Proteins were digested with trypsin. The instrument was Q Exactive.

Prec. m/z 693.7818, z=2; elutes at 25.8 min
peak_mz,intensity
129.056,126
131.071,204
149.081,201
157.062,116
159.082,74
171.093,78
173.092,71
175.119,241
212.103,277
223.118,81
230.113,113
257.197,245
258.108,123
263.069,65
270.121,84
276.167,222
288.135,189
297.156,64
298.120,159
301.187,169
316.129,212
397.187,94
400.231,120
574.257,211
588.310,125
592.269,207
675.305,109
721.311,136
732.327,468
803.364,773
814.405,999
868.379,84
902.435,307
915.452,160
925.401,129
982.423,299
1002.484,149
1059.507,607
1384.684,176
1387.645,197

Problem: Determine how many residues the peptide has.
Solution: The peptide has 13 residues.

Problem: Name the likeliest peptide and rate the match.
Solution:
- AADM(+15.99)GGFESNDTR (secure, 99%)

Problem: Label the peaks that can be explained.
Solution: 982.423 is y9, 175.119 is y1, 276.167 is y2, 574.257 is y5-H2O, 592.269 is y5, 721.311 is y6, 925.401 is y8, 258.108 is b3, 230.113 is a3, 868.379 is y7
Apparently also in the isolation window: ATGVGSTPESTPQR, 2+, precursor 694.35. Ions: 173.092 is b2, 400.231 is y3, 588.310 is y5, 814.405 is y7, 915.452 is y8, 1002.484 is y9, 1059.507 is y10